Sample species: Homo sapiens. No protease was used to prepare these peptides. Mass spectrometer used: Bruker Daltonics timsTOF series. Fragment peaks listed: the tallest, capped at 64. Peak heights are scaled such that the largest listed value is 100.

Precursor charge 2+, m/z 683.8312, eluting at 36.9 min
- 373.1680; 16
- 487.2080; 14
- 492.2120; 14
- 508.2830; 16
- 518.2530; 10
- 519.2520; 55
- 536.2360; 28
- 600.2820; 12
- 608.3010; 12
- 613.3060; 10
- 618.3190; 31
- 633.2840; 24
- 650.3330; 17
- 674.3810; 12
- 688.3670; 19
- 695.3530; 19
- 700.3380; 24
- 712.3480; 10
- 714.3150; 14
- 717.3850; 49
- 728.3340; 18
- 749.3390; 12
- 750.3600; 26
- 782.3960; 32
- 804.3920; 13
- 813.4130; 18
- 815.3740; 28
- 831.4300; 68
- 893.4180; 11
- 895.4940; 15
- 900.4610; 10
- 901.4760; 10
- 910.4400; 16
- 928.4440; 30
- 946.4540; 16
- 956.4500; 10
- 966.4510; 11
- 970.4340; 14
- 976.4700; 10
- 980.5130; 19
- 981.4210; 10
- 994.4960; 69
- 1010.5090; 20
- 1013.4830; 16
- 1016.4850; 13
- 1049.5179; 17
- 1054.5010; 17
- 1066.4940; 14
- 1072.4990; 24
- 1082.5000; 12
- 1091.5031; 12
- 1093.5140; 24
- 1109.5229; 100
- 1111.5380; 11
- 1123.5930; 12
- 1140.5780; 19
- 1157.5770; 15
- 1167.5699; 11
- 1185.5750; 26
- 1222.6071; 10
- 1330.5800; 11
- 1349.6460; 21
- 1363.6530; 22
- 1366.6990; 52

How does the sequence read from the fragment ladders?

The precursor ion (m/z 683.8312, charge 2+) has a neutral mass of 1365.648 Da.

y series | from C-terminus | start H2O + H+ (19.018):
y? 519.2520: +500.2342 = a gap that this step does not resolve
y? 618.3190: +99.0670 = V
y? 717.3850: +99.0660 = V
y? 831.4300: +114.0450 = N
y? 994.4960: +163.0660 = Y
y? 1109.5229: +115.0269 = D
y? 1222.6071: +113.0842 = L/I
Last y ion to whole peptide (MH+): 144.05 = a gap (could be G + S, in either order)

Reading the b ions from the N-terminus, with a proton (1.007) as the start:
b? 373.1680: +372.1607 = perhaps W + W
b? 536.2360: +163.0680 = Y
b? 749.3390: +213.1030 = a gap (could be G + R, or N + V, in either order)
b? 1072.4990: +323.1600 = a gap that this step does not resolve
b? 1185.5750: +113.0760 = L/I
How far from the last b ion to MH+ minus water? 163.07 = Y

b 1072.4990 plus y 519.2520 differs from the neutral mass plus two protons by 224.09 = a gap (could be H + S, in either order)

What the steps support is [gap 144.05]LDYNVV[gap 224.09]LY; they leave the rest open. Each L may be isoleucine.

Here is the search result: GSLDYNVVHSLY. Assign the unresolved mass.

GS accounts for the 144.05 gap (calc. 144.053).
HS accounts for the 224.09 gap (calc. 224.091).
Total: 1365.656 Da calculated, 1365.648 Da from the precursor.

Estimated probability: 99%
Annotated peaks: 373.1680 -> b4; 492.2120 -> internal-DYNV; 519.2520 -> y4; 536.2360 -> b5; 618.3190 -> y5; 717.3850 -> y6; 749.3390 -> b7; 813.4130 -> y7-H2O; 831.4300 -> y7; 976.4700 -> y8-H2O; 994.4960 -> y8; 1054.5010 -> b10-H2O; 1072.4990 -> b10; 1091.5031 -> y9-H2O; 1109.5229 -> y9; 1157.5770 -> a11; 1167.5699 -> b11-H2O; 1185.5750 -> b11; 1222.6071 -> y10